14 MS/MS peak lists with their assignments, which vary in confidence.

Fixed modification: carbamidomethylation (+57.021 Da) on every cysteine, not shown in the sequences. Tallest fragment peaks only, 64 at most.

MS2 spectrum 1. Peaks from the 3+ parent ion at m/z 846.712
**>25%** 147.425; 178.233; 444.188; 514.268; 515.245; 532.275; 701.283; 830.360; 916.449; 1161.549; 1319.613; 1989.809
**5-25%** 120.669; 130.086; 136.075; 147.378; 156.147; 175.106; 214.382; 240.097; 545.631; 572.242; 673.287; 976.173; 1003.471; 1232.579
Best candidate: TTSSSEQSTYFSAGTSSSESIHTR (prob. 0.60)
Measured neutral mass: 2537.114 Da
Fragment annotation:
m/z 136.075: Y immonium
m/z 175.106: a2
m/z 916.449: y8
m/z 1003.471: y9
m/z 1161.549: y11
m/z 1232.579: y12
m/z 1319.613: y13

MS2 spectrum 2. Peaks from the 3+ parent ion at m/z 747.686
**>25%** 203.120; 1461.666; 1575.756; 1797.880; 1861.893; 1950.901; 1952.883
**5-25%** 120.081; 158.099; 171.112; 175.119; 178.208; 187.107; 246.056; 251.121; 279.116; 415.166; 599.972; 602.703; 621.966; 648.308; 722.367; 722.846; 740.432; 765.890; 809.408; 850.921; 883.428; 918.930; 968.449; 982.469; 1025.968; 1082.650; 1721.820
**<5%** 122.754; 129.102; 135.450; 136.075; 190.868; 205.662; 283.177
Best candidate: FMTPM[+15.9949]SSFNTPRPEELQGR (prob. 0.90)
Molecular formula: C96H149N27O31S2
Measured neutral mass: 2240.036 Da
Fragment annotation:
m/z 120.081: F immonium
m/z 175.119: y1
m/z 251.121: a2
m/z 279.116: b2
m/z 722.367: y12 2+
m/z 765.890: y13 2+
m/z 809.408: y14 2+
m/z 1797.880: y16-CH4SO
m/z 1861.893: y16

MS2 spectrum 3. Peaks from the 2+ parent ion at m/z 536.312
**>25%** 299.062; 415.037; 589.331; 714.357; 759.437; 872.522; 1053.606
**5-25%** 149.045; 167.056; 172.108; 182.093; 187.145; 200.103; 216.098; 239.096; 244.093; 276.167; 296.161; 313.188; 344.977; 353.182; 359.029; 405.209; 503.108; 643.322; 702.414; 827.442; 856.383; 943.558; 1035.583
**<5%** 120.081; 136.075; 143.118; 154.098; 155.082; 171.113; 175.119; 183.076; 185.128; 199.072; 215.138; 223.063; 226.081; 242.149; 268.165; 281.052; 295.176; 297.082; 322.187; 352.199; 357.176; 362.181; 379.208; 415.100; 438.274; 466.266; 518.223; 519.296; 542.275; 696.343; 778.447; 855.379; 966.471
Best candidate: QALGLALETR (prob. 0.99)
Molecular formula: C46H82N14O15
Measured neutral mass: 1070.609 Da
Fragment annotation:
m/z 172.108: a2
m/z 175.119: y1
m/z 182.093: b2-H2O
m/z 183.076: b2-NH3
m/z 200.103: b2
m/z 242.149: internal ALG
m/z 276.167: y2
m/z 295.176: b3-H2O
m/z 296.161: b3-NH3
m/z 313.188: b3
m/z 352.199: b4-H2O
m/z 353.182: b4-NH3
m/z 405.209: y3
m/z 466.266: b5-NH3
m/z 589.331: y5
m/z 702.414: y6
m/z 759.437: y7
m/z 778.447: b8-H2O
m/z 872.522: y8
m/z 943.558: y9

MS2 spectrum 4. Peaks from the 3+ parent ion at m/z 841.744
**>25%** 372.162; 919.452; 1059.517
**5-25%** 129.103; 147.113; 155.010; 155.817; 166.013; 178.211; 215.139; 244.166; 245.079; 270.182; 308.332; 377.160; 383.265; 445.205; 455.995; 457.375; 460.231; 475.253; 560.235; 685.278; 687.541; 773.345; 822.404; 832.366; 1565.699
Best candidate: ELM[+15.9949]LDLVKPMADTMPFEAGGVDK (prob. 0.60)
Measured neutral mass: 2522.210 Da
Fragment annotation:
m/z 129.103: y1-H2O
m/z 147.113: y1
m/z 215.139: a2
m/z 372.162: b3-H2O
m/z 460.231: y9 2+
m/z 475.253: y5
m/z 822.404: y8
m/z 919.452: y9
m/z 1565.699: y15

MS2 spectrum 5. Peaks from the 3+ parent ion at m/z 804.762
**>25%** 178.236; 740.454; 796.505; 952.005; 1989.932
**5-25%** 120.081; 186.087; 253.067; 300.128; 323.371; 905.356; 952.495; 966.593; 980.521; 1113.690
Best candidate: NANPLPNTSNFEFAVPSLPVRK (prob. 0.90)
Molecular formula: C109H170N30O32
Measured neutral mass: 2411.264 Da
Fragment annotation:
m/z 120.081: F immonium
m/z 186.087: b2
m/z 300.128: b3
m/z 796.505: y7
m/z 952.005: y17 2+
m/z 966.593: y9
m/z 1113.690: y10

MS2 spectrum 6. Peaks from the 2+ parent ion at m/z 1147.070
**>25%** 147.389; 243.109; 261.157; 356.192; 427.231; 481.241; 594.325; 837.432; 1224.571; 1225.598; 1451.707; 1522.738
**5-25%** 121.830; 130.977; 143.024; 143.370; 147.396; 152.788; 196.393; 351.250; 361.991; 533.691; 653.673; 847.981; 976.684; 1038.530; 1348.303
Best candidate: NQLAASSVAVQGSGWGWLGYNK (prob. 0.90)
Molecular formula: C103H153N29O31
Measured neutral mass: 2292.125 Da
Fragment annotation:
m/z 243.109: b2
m/z 261.157: y2
m/z 356.192: b3
m/z 427.231: b4
m/z 481.241: y4
m/z 594.325: y5
m/z 837.432: y7
m/z 1224.571: y11
m/z 1451.707: y13
m/z 1522.738: y14

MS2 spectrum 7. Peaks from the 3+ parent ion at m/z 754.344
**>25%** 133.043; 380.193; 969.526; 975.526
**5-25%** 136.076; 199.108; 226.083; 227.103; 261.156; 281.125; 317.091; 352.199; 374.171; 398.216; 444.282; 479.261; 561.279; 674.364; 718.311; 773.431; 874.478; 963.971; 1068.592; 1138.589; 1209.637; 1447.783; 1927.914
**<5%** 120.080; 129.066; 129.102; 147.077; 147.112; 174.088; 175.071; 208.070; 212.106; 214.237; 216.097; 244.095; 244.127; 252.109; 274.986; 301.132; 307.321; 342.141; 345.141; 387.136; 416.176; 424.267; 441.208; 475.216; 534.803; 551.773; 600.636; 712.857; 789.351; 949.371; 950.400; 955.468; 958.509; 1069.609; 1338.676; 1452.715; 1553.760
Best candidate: SSCPEFTNEAYTTVLYHNK (prob. 0.99)
Molecular formula: C99H145N25O34S
Measured neutral mass: 2260.010 Da
Fragment annotation:
m/z 120.080: F immonium
m/z 129.102: y1-H2O
m/z 133.043: C(cam) immonium
m/z 136.076: Y immonium
m/z 147.077: a2
m/z 147.112: y1
m/z 175.071: b2
m/z 199.108: internal PE-CO
m/z 216.097: internal TN
m/z 226.083: internal NE-H2O
m/z 227.103: internal PE
m/z 244.095: internal NE
m/z 244.127: y2-NH3
m/z 252.109: internal HN
m/z 261.156: y2
m/z 301.132: internal YH
m/z 317.091: b3-H2O
m/z 345.141: internal TNE
m/z 374.171: internal PEF
m/z 387.136: internal CPE
m/z 398.216: y3
m/z 416.176: internal TNEA
m/z 475.216: internal PEFT
m/z 479.261: y8-H2O 2+
m/z 561.279: y4
m/z 674.364: y5
m/z 773.431: y6
m/z 874.478: y7
m/z 958.509: y8-NH3
m/z 963.971: y16 2+
m/z 975.526: y8
m/z 1138.589: y9
m/z 1209.637: y10
m/z 1338.676: y11
m/z 1452.715: y12
m/z 1553.760: y13

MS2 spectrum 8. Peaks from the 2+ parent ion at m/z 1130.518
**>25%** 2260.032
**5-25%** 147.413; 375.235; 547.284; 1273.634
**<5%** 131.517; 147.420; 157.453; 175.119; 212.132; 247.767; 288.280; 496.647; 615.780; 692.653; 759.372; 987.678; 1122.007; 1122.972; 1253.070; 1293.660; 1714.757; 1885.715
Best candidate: [-17.0265]-QISTESGWDNPFRPDGDLSR (prob. 0.90)
Molecular formula: C97H142N28O35
Measured neutral mass: 2259.021 Da
Fragment annotation:
m/z 175.119: y1
m/z 375.235: y3
m/z 547.284: y5
m/z 759.372: y7
m/z 1122.007: parent-NH3 2+
m/z 1273.634: y11
m/z 2260.032: parent

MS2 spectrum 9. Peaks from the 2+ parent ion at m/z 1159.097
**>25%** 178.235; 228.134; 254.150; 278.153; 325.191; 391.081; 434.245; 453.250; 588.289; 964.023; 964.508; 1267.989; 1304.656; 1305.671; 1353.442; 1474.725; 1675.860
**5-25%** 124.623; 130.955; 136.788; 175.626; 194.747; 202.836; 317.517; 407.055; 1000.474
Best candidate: VQYPGVAQGINSDIDNLVGVMK (prob. 0.60)
Measured neutral mass: 2316.179 Da
Fragment annotation:
m/z 228.134: b2
m/z 254.150: internal PGV
m/z 278.153: y2
m/z 434.245: y4
m/z 1304.656: y12
m/z 1305.671: y12 13C

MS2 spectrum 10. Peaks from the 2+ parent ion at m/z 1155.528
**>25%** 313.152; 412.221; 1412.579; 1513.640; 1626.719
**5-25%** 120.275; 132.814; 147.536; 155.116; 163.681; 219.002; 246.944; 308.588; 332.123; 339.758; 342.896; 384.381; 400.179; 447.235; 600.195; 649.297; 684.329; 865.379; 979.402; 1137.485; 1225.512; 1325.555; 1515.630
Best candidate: SGGAPTNVITSTSSANSESDNWK (prob. 0.90)
Molecular formula: C94H148N28O40
Measured neutral mass: 2309.041 Da
Fragment annotation:
m/z 313.152: internal PTN
m/z 412.221: internal PTNV
m/z 447.235: y3
m/z 649.297: y5
m/z 684.329: b8
m/z 865.379: y7
m/z 979.402: y8
m/z 1137.485: y10
m/z 1325.555: y12
m/z 1412.579: y13
m/z 1513.640: y14
m/z 1626.719: y15

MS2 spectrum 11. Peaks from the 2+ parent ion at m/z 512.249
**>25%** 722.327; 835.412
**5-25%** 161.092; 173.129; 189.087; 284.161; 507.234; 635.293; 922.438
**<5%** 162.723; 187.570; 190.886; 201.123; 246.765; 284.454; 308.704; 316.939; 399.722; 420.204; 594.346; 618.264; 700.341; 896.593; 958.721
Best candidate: TSLSQSMNR (prob. 0.99)
Molecular formula: C39H70N14O16S
Measured neutral mass: 1022.483 Da
Fragment annotation:
m/z 161.092: a2
m/z 173.129: internal SL-CO
m/z 189.087: b2
m/z 201.123: internal SL
m/z 284.161: b3-H2O
m/z 420.204: y3
m/z 507.234: y4
m/z 618.264: y5-NH3
m/z 635.293: y5
m/z 722.327: y6
m/z 835.412: y7
m/z 922.438: y8

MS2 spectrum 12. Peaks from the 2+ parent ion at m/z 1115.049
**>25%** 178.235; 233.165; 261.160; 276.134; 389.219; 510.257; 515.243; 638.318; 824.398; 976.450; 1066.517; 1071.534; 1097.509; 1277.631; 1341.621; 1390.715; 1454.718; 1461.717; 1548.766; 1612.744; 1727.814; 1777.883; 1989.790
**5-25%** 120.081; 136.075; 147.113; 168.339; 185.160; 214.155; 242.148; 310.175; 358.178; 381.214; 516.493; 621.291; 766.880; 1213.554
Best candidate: LFQLDSAIQM[+15.9949]ELWQEAYK (prob. 0.99)
Molecular formula: C102H153N23O31S
Measured neutral mass: 2228.083 Da
Fragment annotation:
m/z 120.081: F immonium
m/z 136.075: Y immonium
m/z 147.113: y1
m/z 214.155: internal QL-CO
m/z 233.165: a2
m/z 242.148: internal QL
m/z 261.160: b2
m/z 276.134: internal FQ
m/z 310.175: y2
m/z 381.214: y3
m/z 389.219: b3
m/z 510.257: y4
m/z 621.291: y5-NH3
m/z 638.318: y5
m/z 824.398: y6
m/z 976.450: y16-NH3 2+
m/z 1066.517: y8
m/z 1213.554: y9
m/z 1341.621: y10
m/z 1454.718: y11
m/z 1548.766: y13-CH4SO
m/z 1612.744: y13
m/z 1727.814: y14

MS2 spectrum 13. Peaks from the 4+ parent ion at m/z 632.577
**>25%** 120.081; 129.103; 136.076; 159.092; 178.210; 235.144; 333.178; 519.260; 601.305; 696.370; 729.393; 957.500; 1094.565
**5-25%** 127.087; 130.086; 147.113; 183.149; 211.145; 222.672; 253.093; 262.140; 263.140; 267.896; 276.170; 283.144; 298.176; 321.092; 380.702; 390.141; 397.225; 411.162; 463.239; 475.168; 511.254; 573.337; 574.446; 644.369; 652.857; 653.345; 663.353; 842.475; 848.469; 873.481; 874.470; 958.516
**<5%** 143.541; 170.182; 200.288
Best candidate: VYFKDESGPISPLHDIPLWADK (prob. 0.99)
Molecular formula: C119H175N27O34
Measured neutral mass: 2526.279 Da
Fragment annotation:
m/z 120.081: F immonium
m/z 129.103: y1-H2O
m/z 130.086: y1-NH3
m/z 136.076: Y immonium
m/z 147.113: y1
m/z 159.092: W immonium
m/z 183.149: internal PI-CO
m/z 211.145: internal PI
m/z 235.144: a2
m/z 253.093: internal HD
m/z 262.140: y2
m/z 263.140: b2
m/z 276.170: internal FK
m/z 298.176: internal PIS
m/z 333.178: y3
m/z 397.225: internal PLW
m/z 519.260: y4
m/z 652.857: y11 2+
m/z 696.370: y12 2+
m/z 729.393: y6
m/z 842.475: y7
m/z 873.481: y16 2+
m/z 957.500: y8
m/z 1094.565: y9

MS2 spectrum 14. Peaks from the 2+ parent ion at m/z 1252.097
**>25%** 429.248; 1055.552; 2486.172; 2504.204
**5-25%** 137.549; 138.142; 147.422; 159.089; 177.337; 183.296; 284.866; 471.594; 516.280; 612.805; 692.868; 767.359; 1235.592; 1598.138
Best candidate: TSWNMTENKVEQPLSNQSPANK (prob. 0.60)
Measured neutral mass: 2502.179 Da
Fragment annotation:
m/z 159.089: W immonium
m/z 429.248: y4
m/z 516.280: y5
m/z 1055.552: y10

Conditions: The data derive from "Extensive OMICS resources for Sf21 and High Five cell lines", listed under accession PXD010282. Organisms in this study: Spodoptera frugiperda and Trichoplusia ni. The digest was prepared with trypsin. The peak lists were processed by MaxQuant, which moves fragments of known charge to their 1+ m/z.